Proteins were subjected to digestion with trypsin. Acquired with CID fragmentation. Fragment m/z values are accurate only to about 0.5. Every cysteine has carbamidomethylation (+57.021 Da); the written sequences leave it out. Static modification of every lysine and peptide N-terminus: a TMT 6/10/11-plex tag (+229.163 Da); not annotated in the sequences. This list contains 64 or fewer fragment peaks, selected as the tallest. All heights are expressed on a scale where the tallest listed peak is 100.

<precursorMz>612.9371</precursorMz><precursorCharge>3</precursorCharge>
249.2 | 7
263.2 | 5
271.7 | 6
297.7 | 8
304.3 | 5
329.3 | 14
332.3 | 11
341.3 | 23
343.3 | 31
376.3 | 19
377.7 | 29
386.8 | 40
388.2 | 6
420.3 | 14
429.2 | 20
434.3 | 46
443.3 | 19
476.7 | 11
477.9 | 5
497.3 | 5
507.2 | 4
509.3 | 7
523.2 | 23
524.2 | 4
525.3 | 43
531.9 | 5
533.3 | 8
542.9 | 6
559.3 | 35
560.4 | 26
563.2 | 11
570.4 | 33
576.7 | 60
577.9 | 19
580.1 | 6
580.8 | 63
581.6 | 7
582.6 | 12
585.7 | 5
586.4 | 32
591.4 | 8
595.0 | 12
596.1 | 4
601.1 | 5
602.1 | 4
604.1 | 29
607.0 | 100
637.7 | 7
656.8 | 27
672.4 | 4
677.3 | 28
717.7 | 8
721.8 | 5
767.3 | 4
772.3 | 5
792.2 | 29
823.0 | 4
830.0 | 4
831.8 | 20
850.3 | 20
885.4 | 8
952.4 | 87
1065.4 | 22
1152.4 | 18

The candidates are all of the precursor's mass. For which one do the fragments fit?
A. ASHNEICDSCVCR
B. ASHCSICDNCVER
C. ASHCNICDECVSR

The answer is B. b and y ions that find a matching peak: 8 for A, 25 for B and 8 for C.

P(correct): 99%
What each peak is: 607.0 (p-H2O^3); 952.4 (y7); 580.8 (b8^2); 576.7 (y9^2); 434.3 (b6-H2O^2); 525.3 (b3); 386.8 (b5^2); 343.3 (b4^2); 792.2 (y6); 677.3 (y5); 656.8 (y10^2); 523.2 (b7^2); 1065.4 (y8); 831.8 (b12^2); 443.3 (b6^2); 1152.4 (y9); 476.7 (y7^2); 563.2 (y4); 885.4 (b6); 533.3 (y8^2); 717.7 (b10^2); 637.7 (b9^2); 388.2 (b2); 263.2 (b3^2); 772.3 (b5); 497.3 (a3); 304.3 (y2); 767.3 (b11^2); 823.0 (b12-H2O^2)